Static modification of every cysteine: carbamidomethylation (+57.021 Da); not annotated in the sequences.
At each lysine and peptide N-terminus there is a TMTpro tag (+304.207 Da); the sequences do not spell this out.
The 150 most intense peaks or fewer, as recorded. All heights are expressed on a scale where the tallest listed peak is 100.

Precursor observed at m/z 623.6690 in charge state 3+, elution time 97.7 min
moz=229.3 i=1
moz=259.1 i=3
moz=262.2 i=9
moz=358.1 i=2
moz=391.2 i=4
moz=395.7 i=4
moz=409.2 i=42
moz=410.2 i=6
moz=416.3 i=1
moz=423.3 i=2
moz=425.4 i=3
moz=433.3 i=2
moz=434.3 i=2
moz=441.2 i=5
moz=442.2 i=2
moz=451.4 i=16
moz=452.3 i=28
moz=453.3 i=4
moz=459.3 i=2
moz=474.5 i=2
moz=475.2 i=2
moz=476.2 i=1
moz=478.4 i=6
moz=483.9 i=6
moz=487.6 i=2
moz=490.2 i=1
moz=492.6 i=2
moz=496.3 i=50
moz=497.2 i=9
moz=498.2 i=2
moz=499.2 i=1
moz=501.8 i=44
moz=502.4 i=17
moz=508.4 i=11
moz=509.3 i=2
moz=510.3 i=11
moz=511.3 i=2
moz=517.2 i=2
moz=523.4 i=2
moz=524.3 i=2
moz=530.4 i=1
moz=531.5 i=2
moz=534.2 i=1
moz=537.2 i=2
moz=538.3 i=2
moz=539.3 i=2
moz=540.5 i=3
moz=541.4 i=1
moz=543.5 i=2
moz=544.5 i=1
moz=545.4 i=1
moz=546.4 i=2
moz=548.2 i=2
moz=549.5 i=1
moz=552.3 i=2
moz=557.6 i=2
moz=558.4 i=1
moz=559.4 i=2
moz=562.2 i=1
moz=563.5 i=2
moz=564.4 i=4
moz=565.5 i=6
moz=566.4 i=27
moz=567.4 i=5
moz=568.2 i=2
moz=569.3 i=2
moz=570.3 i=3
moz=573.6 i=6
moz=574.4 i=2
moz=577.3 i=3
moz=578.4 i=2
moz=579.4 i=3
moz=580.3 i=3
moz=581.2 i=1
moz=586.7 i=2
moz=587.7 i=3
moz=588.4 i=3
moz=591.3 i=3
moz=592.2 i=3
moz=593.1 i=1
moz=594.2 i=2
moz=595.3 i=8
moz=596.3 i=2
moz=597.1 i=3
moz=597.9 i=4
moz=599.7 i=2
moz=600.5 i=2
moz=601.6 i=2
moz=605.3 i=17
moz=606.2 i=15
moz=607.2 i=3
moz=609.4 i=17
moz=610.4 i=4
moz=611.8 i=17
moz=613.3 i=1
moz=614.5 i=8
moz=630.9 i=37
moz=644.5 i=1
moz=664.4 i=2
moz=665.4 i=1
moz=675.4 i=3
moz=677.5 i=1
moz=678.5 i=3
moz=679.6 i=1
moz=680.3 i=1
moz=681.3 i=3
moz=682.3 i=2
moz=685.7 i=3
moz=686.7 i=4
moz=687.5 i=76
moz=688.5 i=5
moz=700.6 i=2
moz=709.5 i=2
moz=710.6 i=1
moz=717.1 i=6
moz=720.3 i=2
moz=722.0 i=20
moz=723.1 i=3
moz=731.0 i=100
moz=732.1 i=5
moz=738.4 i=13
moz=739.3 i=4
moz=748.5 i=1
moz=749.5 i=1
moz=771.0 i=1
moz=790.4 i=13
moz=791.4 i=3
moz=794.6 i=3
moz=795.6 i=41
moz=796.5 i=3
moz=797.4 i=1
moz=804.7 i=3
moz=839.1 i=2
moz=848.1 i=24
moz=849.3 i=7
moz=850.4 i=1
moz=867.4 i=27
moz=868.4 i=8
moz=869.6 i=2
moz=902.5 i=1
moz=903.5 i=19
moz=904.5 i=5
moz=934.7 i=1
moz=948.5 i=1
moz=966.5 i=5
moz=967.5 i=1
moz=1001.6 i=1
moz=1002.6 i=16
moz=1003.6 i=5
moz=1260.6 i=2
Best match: QLEDLVEELSFSR, 99%
Modifications: only the fixed ones
Theoretical neutral mass: 1867.9852 Da
Precursor error: -0.0 ppm
Intensity explained: 65%
Bonds covered: 11 of 12
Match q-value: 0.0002
From protein: A-kinase anchor protein 9 (AKAP9, Q99996)
Protein positions: 529-541
Organism: Homo sapiens
Precursor neutral mass: 1867.985 Da
Peaks accounted for: y2 (262.2) | y3-18 (391.2) | y3 (409.2) | y3 13C (410.2) | y7^2+ (434.3) | b5^2+ (452.3) | y8^2+ (483.9) | y4 (496.3) | y4 13C (497.2) | b6^2+ (501.8) | y9^2+ (540.5) | b2 (546.4) | b7^2+ (566.4) | y10^2+ (597.9) | y5 (609.4) | y5 13C (610.4) | b8^2+ (630.9) | b3 (675.4) | b9^2+ (687.5) | b10-18^2+ (722.0) | b10^2+ (731.0) | y6 (738.4) | y6 13C (739.3) | b4 (790.4) | b4 13C (791.4) | b11-18^2+ (795.6) | b12^2+ (848.1) | y7 (867.4) | y7 13C (868.4) | b5 (903.5) | b5 13C (904.5) | y8 (966.5) | y8 13C (967.5) | b6 (1002.6) | b6 13C (1003.6)

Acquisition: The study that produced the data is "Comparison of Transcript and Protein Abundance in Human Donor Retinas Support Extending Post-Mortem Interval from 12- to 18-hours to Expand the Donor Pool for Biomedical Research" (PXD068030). Species of origin: Homo sapiens. Recorded for this sample: material: retina (macular punch inferior to fovea); mixed in multiplex: post-mortem interval 12 h and 18 h, 7 donors; fraction: high pH fraction 24% acetonitrile. The enzyme used for digestion was trypsin. How were the spectra acquired? On Orbitrap Eclipse, using CID. The fragment scans are low resolution (about ±0.5 m/z).